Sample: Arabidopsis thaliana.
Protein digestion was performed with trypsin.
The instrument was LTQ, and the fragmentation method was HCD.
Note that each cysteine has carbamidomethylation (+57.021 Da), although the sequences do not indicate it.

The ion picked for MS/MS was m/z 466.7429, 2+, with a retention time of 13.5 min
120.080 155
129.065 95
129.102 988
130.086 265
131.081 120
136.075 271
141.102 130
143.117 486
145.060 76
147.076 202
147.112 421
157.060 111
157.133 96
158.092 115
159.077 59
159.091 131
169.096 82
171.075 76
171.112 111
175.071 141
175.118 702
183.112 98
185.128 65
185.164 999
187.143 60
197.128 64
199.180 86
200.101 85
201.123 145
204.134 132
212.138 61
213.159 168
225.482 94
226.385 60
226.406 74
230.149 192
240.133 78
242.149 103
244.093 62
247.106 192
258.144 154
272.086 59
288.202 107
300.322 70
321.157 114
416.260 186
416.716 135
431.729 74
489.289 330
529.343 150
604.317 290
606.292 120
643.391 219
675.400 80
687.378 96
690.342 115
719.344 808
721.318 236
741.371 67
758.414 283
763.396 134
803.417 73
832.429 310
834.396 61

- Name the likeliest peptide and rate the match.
  1. SSDNLQLR (confidence 99%)

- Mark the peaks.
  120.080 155 n/a
129.065 95 n/a
129.102 988 n/a
130.086 265 n/a
131.081 120 n/a
136.075 271 n/a
141.102 130 n/a
143.117 486 n/a
145.060 76 n/a
147.076 202 a2+
147.112 421 n/a
157.060 111 b2-H2O+
157.133 96 n/a
158.092 115 y1-NH3+
159.077 59 n/a
159.091 131 n/a
169.096 82 n/a
171.075 76 n/a
171.112 111 n/a
175.071 141 b2+
175.118 702 y1+
183.112 98 n/a
185.128 65 n/a
185.164 999 n/a
187.143 60 n/a
197.128 64 n/a
199.180 86 n/a
200.101 85 n/a
201.123 145 n/a
204.134 132 n/a
212.138 61 n/a
213.159 168 n/a
225.482 94 n/a
226.385 60 n/a
226.406 74 n/a
230.149 192 n/a
240.133 78 n/a
242.149 103 n/a
244.093 62 n/a
247.106 192 n/a
258.144 154 n/a
272.086 59 b3-H2O+
288.202 107 y2+
300.322 70 n/a
321.157 114 n/a
416.260 186 y3+
416.716 135 n/a
431.729 74 n/a
489.289 330 n/a
529.343 150 y4+
604.317 290 n/a
606.292 120 n/a
643.391 219 y5+
675.400 80 n/a
687.378 96 n/a
690.342 115 n/a
719.344 808 n/a
721.318 236 n/a
741.371 67 n/a
758.414 283 y6+
763.396 134 n/a
803.417 73 n/a
832.429 310 n/a
834.396 61 n/a

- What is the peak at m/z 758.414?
  m/z 758.414 corresponds to y6+, i.e. the last 6 residues (DNLQLR), charge 1+.

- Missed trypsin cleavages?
  Zero.

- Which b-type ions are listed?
  b2.